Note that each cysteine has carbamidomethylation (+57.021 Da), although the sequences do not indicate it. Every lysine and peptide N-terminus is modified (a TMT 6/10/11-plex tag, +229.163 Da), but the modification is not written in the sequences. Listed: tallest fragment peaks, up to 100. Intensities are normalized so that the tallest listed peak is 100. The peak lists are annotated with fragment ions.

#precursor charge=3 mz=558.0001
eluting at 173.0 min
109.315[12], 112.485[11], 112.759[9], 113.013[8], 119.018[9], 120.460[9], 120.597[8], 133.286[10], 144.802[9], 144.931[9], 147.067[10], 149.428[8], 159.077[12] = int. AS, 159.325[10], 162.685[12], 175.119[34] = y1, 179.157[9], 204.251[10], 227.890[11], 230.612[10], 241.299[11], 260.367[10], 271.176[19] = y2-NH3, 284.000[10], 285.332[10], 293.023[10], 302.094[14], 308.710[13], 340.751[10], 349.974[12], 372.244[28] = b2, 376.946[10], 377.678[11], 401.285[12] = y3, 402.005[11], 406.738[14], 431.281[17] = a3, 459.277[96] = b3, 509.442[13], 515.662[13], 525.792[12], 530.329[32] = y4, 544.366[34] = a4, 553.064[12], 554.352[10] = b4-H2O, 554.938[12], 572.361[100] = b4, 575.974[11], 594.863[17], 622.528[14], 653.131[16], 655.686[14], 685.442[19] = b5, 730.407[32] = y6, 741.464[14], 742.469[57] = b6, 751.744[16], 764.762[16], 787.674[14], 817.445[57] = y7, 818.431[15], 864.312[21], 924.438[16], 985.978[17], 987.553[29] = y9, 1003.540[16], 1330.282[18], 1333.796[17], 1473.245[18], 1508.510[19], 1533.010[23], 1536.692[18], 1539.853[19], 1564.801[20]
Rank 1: AASLLGLSAEELLR (99%)
Modified residues: only the fixed ones
Error: +0.9 ppm
Cleavages seen: 10 of 13
Protein match: Myosin XVIII (MGAL_10B019248, A0A8B6FHP7)
Species: Mytilus galloprovincialis
Residues whose order the peaks leave open: A1-A2, A9-E10

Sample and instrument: Sample organism: Mytilus galloprovincialis. Experimental condition: run type: fraction series; material: hemocytes; tmt mix: 5 control and 5 Vibrio splendidus infected pools; fraction: high pH fraction 6. enzyme=trypsin. The instrument used was LTQ Orbitrap Elite.